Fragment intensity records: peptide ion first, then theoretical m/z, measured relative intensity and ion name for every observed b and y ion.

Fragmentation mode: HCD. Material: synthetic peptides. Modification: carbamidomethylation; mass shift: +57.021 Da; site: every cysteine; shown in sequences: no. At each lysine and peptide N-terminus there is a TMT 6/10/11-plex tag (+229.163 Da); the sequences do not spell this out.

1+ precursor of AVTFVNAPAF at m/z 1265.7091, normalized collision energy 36
501.3234 = 100 b3; 648.3918 = 90 b4; 400.2757 = 69 b2; 301.2073 = 66 b1; 861.5032 = 56 b6; 747.4603 = 48 b5
932.5403 = 12 b7; 334.1761 = 11 y3; 237.1234 = 2 y2; 405.2133 = 2 y4

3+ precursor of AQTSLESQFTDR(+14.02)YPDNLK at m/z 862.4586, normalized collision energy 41
301.2073 = 100 b1; 376.2757 = 88 y1; 603.4027 = 82 y3; 815.4824 = 71 y5; 429.2659 = 67 b2; 617.3456 = 60 b4
859.4723 = 45 b6; 730.4297 = 42 b5; 574.8349 = 41 y7(2+); 530.3136 = 34 b3; 489.3598 = 22 y2; 946.5043 = 21 b7
1074.5629 = 20 b8; 978.5458 = 17 y6; 991.9865 = 16 b15(2+); 718.4297 = 14 y4; 863.9517 = 10 y12(2+); 1437.7059 = 10 b11
302.2050 = 8 y3(2+); 804.4150 = 6 b12(2+); 1221.6312 = 6 b9; 408.2448 = 5 y5(2+); 489.7765 = 5 y6(2+); 632.3484 = 5 y8(2+)
1049.0079 = 4 b16(2+); 1148.6625 = 4 y7

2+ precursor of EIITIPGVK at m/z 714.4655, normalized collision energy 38
629.4184 = 100 y4; 359.2128 = 42 b1; 472.2969 = 38 b2; 686.4286 = 36 b4; 376.2757 = 24 y1; 585.3809 = 24 b3
799.5127 = 16 b5; 742.5024 = 8 y5; 843.5501 = 8 y6; 532.3656 = 5 y3; 956.6342 = 5 y7; 1069.7183 = 2 y8
953.5869 = 1 b7

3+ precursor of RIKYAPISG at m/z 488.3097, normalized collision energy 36
545.8605 = 100 b5(2+); 163.0713 = 82 y2; 594.3869 = 70 b6(2+); 650.9289 = 64 b7(2+); 510.3419 = 24 b4(2+); 373.2082 = 12 y4
193.6393 = 6 b1(2+); 428.8103 = 6 b3(2+); 386.2713 = 3 b1

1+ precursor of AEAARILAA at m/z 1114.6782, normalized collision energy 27
685.4355 = 100 y7; 1025.6305 = 58 b8; 728.4252 = 50 b5; 841.5093 = 22 b6; 954.5934 = 17 b7; 614.3984 = 9 y6
572.3242 = 8 b4

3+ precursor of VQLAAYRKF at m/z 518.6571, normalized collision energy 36
457.2972 = 100 b2; 570.3813 = 98 b3; 523.3442 = 95 y2; 712.4555 = 89 b5; 641.4184 = 88 b4; 613.3664 = 87 y8(2+)
329.2386 = 42 b1; 516.3136 = 27 b7(2+); 549.3371 = 20 y7(2+); 984.5828 = 19 y6; 875.5188 = 17 b6; 1097.6669 = 14 y7
1225.7255 = 14 y8; 166.0863 = 10 y1; 492.7950 = 9 y6(2+); 913.5457 = 9 y5; 421.7579 = 8 y4(2+); 842.5086 = 6 y4